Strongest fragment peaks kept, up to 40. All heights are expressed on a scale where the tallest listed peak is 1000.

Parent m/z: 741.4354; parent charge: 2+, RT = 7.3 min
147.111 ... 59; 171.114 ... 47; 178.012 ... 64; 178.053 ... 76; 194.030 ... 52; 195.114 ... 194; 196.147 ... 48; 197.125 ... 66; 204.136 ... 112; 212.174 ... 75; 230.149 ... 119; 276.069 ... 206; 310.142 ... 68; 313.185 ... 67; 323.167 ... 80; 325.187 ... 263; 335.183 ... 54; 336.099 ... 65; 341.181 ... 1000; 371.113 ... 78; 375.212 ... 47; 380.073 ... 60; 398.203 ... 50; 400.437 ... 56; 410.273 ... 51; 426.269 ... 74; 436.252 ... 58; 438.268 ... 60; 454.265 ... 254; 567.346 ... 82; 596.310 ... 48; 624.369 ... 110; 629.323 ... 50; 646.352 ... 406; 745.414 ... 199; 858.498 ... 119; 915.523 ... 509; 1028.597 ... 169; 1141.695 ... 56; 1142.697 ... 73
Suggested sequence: (ac)-LGQILGLVGTNGIGK
Assignment confidence: more likely than not
Matched peaks:
147.111 → y1
204.136 → y2
646.352 → y7
745.414 → y8
858.498 → y9
915.523 → y10
1028.597 → y11
1141.695 → y12
341.181 → b3
454.265 → b4
567.346 → b5
624.369 → b6
629.323 → y7-17
195.114 → b2-18
323.167 → b3-18
436.252 → b4-18
313.185 → a3
426.269 → a4
171.114 → int(LG)
1142.697 → y12 M+1

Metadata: The sample analysed here came from Plasmodium falciparum 3D7. Sample details: strain: 3D7. The protein sample was treated with trypsin for digestion. Spectrometer: impact II.